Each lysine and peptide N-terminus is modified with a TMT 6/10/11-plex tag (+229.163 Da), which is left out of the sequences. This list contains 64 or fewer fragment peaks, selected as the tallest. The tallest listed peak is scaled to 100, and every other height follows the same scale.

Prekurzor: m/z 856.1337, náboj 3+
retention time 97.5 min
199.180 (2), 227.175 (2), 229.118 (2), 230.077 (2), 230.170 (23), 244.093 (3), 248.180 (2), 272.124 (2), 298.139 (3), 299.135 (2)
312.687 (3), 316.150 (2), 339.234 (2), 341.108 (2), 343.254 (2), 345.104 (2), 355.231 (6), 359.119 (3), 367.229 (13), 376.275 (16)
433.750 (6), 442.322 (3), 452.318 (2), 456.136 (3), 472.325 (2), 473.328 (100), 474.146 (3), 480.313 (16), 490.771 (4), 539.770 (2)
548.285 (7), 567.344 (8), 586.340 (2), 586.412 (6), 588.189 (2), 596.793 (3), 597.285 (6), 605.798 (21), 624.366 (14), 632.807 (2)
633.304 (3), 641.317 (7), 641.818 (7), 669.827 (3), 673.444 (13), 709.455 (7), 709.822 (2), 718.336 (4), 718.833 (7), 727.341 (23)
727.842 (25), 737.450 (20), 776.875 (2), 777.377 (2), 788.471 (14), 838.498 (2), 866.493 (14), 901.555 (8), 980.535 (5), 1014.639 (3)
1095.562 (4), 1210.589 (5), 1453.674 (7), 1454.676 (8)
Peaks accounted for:
y1: 376.28
y2: 473.33
y3: 586.41
y4: 673.44
y5: 788.47
y6: 901.56
y7: 1014.64
b1: 367.23
b2: 480.31
b3: 567.34
b4: 624.37
b4^2: 312.69
b5: 737.45
b6: 866.49
b6^2: 433.75
b7: 980.54
b7^2: 490.77
b8: 1095.56
b8^2: 548.29
b9: 1210.59
b9^2: 605.80
b10^2: 641.32
b11^2: 669.83
b12: 1453.67
b12^2: 727.34
b13^2: 776.88
b8-NH3^2: 539.77
b9-H2O^2: 596.79
b9-NH3^2: 597.29
b10-NH3^2: 632.81
b12-H2O^2: 718.34
b12-NH3^2: 718.83
a1: 339.23
a2: 452.32
a5: 709.46
a6: 838.50
LL-CO internal: 199.18
LL internal: 227.18
LD internal: 229.12
ND internal: 230.08
EN internal: 244.09
GDV internal: 272.12
LDS-H2O internal: 298.14
LDS internal: 316.15
END-H2O internal: 341.11
NDD internal: 345.10
END internal: 359.12
ENDD internal: 474.15
intact tag: 230.17
b10-NH3^2+i: 633.30
b10^2+i: 641.82
b12^2+i: 727.84
b13^2+i: 777.38
b12+i: 1454.68
Leading candidate: HISGIENDDAGDVLLDSLPK (prob. 99%)
Chemical formula: C106[13C]8H186N26[15N]2O38; Backbone bonds with an ion: 19 of 19; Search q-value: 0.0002; Taxon: Drosophila melanogaster; Residues whose order the peaks leave open: none

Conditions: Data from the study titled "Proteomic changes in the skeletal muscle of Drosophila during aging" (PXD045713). Species: Drosophila melanogaster. The sample: run type: fraction series; strain: w1118; material: thorax (skeletal muscle), male; mixed conditions: age 1 week and 8 weeks; fraction: 9. Enzyme used for proteolysis: trypsin. The spectra come from Orbitrap Fusion, and fragmentation was by HCD.